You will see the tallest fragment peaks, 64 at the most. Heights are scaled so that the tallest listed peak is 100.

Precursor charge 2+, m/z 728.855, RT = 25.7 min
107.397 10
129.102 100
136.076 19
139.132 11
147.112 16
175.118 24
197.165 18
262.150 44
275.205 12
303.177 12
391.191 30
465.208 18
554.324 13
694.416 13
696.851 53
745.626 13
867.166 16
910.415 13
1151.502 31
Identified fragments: y1 +R = 175.118; y2 +S = 262.150; y3 +E = 391.191; y7 = 910.415; imm Y = 136.076
Peptide matches:
1. KLGM[Oxidation]TQIYDESR	probable
Formula: C61H101N17O22S
Backbone bonds with an ion: 4 of 11
Protein's organism: Nitrospira moscoviensis

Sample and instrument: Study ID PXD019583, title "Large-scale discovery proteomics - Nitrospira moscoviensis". Sample from Nitrospira moscoviensis. For digestion, trypsin was used. Measurements were performed with Q Exactive as the instrument.